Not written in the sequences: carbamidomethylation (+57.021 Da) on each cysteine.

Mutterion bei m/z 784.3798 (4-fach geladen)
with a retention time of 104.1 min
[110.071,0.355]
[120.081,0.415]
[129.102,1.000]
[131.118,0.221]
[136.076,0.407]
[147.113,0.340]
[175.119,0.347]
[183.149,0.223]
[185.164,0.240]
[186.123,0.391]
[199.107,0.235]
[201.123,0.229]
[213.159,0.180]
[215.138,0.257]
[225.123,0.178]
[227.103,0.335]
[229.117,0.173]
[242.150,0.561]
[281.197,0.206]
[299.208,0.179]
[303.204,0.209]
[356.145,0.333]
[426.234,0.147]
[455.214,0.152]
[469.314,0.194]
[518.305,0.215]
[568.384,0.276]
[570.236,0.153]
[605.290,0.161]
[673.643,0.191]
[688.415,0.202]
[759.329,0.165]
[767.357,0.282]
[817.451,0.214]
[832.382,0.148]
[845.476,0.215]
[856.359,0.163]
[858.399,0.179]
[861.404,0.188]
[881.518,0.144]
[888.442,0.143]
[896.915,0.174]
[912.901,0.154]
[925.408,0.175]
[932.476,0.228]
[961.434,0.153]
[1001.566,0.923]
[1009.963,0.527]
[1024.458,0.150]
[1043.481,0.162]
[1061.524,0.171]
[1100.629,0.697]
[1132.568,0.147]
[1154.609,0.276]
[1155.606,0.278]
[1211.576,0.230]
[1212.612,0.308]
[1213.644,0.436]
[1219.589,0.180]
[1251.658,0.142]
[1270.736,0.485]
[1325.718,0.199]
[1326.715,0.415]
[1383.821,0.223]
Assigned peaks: 147.113 (y1 +K), 518.305 (y4 +SQR), 688.415 (y6 +GI), 817.451 (y7 +E), 932.476 (y8 +D), 1061.524 (y9 +E), 1132.568 (y10 +A), 1219.589 (y11 +S), 832.382 (y15^2), 896.915 (y16^2 +E), 961.434 (y17^2 +E), 1009.963 (y18^2 +P), 673.643 (y18^3), 213.159 (b2 +VL), 605.290 (b5 +DNY), 1213.644 (b11), 129.102 (y1-H2O), 888.442 (b8-H2O), 185.164 (a2), 356.145 (internal PEE), 455.214 (internal PEEV), 570.236 (internal PEEVD), 136.076 (Imm-Y)
Candidate: VLDNYLTSPLPEEVDETSAEDEGISQRK
Confidence in the match: 99%
PTMs: none; Error: -1.2 ppm; Explained intensity: 35%; Bonds covered: 14 of 27; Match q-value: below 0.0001; Taxon: Mus musculus; Neutral mass: 3133.490 Da; Order not shown by the fragments: V1-L2, D3-Y5, L6-L10, V14-T17, G23-I24, S25-R27

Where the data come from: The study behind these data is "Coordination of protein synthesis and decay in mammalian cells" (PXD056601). The sample comes from Mus musculus. The proteins underwent trypsin digestion. Mass spectrometer Orbitrap Exploris 480, fragmentation HCD.